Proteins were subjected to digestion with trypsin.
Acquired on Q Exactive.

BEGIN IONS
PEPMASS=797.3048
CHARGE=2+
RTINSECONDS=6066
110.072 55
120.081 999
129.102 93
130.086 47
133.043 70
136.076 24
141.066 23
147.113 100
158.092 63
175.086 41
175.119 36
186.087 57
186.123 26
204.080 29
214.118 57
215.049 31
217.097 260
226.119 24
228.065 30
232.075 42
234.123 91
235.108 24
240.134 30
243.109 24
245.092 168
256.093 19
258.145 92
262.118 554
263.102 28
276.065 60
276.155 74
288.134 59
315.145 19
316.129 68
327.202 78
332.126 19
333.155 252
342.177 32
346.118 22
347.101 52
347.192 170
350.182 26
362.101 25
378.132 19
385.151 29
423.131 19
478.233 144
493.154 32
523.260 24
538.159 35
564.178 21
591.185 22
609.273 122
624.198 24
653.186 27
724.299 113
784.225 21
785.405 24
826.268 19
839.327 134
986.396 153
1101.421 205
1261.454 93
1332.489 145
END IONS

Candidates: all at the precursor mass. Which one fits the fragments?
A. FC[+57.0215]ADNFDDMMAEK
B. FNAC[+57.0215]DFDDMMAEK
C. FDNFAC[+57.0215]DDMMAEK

B (FNAC[+57.0215]DFDDMMAEK). b and y ions matched to peaks: 8 for A, 13 for B and 8 for C.

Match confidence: very strong
Ion assignments:
120.081: imm F
129.102: y1-H2O
130.086: y1-NH3
133.043: imm C(cam)
147.113: y1
158.092: internal NA-CO
186.087: internal NA
204.080: internal AC[+57.0215]-CO
232.075: internal AC[+57.0215]
234.123: a2
235.108: internal DF-CO
245.092: b2-NH3
258.145: y2-H2O
262.118: b2
263.102: internal DF
276.065: internal C[+57.0215]D
276.155: y2
315.145: b3-H2O
316.129: b3-NH3
332.126: internal MAE
333.155: b3
346.118: internal NAC[+57.0215]
347.101: internal AC[+57.0215]D
347.192: y3
362.101: internal DDM
378.132: internal DFD
423.131: internal C[+57.0215]DF
478.233: y4
493.154: internal DFDD
538.159: internal C[+57.0215]DFD
591.185: b5-NH3
609.273: y5
724.299: y6
839.327: y7
986.396: y8
1101.421: y9
1261.454: y10
1332.489: y11